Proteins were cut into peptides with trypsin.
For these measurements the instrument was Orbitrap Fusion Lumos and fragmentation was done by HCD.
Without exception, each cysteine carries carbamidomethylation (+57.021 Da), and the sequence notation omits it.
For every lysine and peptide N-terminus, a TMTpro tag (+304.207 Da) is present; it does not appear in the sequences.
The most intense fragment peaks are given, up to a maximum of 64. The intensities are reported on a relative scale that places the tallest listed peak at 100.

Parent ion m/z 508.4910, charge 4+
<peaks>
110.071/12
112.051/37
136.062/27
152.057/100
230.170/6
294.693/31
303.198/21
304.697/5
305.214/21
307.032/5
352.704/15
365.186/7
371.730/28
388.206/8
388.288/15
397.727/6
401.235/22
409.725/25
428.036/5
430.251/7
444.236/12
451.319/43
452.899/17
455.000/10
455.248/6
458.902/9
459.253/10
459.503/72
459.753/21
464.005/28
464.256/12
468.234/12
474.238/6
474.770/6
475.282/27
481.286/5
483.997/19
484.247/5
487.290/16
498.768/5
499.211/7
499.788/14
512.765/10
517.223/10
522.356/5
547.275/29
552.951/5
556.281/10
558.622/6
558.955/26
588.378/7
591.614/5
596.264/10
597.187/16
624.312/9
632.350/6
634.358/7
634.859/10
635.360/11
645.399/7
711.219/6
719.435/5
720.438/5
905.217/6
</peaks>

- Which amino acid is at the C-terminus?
  Lysine, written K.

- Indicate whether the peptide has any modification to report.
  Yes. Modification entry: phosphorylation on S6 and phosphorylation on S8.

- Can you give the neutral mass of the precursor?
  Taking the proton mass 1.00728 off the m/z and then multiplying by 4 gives 2029.935 Da.

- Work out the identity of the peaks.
  451.319 [y1], 588.378 [y2], 294.693 [y2^2], 645.399 [y3], 371.730 [y4^2], 409.725 [b5^2], 474.770 [y6-98^2], 444.236 [b6-98^2], 512.765 [b7-98^2], 596.264 [b8-98^2], 483.997 [precursor-98^4], 110.071 [imm. H], 305.214 [tag ion], 484.247 [precursor-98^4 M+1]

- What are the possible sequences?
  GQRGDS(+79.97)HS(+79.97)PGHK
Reliability: 0.99
Also possible: none found

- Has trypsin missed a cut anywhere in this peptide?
  Yes, 1; the enzyme did not cut after R3.